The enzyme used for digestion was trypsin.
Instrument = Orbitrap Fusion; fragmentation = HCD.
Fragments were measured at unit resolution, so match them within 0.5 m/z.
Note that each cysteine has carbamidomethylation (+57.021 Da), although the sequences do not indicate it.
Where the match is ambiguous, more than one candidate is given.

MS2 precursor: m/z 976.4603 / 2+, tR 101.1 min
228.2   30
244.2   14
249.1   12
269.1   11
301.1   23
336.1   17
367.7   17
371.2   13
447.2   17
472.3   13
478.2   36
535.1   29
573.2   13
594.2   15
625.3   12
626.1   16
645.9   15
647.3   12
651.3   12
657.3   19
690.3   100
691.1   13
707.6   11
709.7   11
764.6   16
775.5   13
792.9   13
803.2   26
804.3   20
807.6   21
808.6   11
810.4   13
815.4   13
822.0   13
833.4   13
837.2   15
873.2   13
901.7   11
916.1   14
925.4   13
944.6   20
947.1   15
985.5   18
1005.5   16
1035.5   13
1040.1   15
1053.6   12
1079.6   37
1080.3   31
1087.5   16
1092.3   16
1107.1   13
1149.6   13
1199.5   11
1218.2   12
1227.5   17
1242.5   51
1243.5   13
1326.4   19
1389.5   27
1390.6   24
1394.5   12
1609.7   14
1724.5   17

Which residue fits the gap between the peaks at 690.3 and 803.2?
Observed 112.9, residue mass 113.1, matched to leucine or isoleucine (L/I).

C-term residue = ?
Lysine, written K.

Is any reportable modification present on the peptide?
No modification to report.

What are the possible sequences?
#1 VQDGYFYFEIPDSMLK [99%]

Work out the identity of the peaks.
228.2 is b2; 478.2 is y4; 535.1 is a5; 690.3 is y6; 691.1 is y6 iso1; 803.2 is y7; 873.2 is b7; 1079.6 is y9; 1149.6 is b9; 1242.5 is y10; 1243.5 is y10 iso1; 1389.5 is y11; 1390.6 is y11 iso1; 1609.7 is y13; 1724.5 is y14

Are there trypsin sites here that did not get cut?
The peptide contains none.

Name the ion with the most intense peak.
m/z 690.3 = y6; the last 6 residues (PDSMLK), charge 1+.

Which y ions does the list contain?
y4, y6, y7, y9, y10, y11, y13 and y14.